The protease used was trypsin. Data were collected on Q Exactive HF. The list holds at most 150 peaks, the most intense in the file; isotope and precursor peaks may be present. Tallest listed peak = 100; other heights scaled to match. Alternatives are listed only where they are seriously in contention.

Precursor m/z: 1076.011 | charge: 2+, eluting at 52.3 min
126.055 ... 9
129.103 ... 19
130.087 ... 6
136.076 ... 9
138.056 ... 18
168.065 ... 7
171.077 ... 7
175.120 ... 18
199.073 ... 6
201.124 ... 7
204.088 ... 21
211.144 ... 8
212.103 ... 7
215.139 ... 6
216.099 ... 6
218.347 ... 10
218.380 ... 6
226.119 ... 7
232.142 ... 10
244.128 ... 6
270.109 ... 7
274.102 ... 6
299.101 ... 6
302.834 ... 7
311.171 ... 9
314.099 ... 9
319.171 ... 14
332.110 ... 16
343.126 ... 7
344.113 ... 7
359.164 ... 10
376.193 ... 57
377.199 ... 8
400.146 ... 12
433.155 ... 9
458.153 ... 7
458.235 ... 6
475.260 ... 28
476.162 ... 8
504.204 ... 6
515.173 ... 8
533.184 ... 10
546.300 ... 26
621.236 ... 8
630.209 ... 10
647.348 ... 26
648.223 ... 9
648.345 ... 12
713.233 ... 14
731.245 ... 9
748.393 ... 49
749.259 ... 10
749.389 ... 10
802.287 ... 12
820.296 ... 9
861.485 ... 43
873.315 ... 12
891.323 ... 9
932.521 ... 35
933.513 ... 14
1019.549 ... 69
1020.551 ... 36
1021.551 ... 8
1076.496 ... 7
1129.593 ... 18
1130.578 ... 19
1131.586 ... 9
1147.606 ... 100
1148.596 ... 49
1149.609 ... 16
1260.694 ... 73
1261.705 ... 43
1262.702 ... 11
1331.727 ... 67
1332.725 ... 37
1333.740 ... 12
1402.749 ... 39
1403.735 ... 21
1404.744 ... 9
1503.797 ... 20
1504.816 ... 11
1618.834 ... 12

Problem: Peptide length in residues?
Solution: 23 residues.

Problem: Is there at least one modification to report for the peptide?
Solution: Nope.

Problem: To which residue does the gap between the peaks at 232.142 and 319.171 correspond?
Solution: Gap of 87.029 observed, consistent with residue mass 87.032 for serine (S).

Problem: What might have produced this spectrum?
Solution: GDGSTDDTAAIQSALTTAVGSGR
ID confidence: 99%

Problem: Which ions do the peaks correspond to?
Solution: y_12 at 1147.606, y_13 at 1260.694, y_11 at 1019.549, y_14 at 1331.727, y_4 at 376.193, y_8 at 748.393, y_9 at 861.485, y_13 iso1 at 1261.705, y_15 at 1402.749, y_14 iso1 at 1332.725, y_11 iso1 at 1020.551, y_10 at 932.521, y_5 at 475.260, y_6 at 546.300, y_7 at 647.348, y_16 at 1503.797, y_12-NH3 at 1130.578, y_1 at 175.120, y_12-H2O at 1129.593, TDD internal at 332.110, y_3 at 319.171, y_17 at 1618.834, b_10-H2O at 873.315, b_5-H2O at 400.146, b_9-H2O at 802.287, y_13 iso2 at 1262.702, y_2 at 232.142, b_6 at 533.184, b_8 at 749.259, b_7-H2O at 630.209, y_4-NH3 at 359.164, TDDT internal at 433.155, TDD-H2O internal at 314.099, y_12-NH3 iso1 at 1131.586, b_10 at 891.323, b_8-H2O at 731.245, b_9 at 820.296, b_7 at 648.223, y_4 iso1 at 377.199, b_6-H2O at 515.173, y_11 iso2 at 1021.551, TAA-H2O internal at 226.119, b_4-H2O at 299.101, y_5-NH3 at 458.235, TAA internal at 244.128, QS internal at 216.099, LT internal at 215.139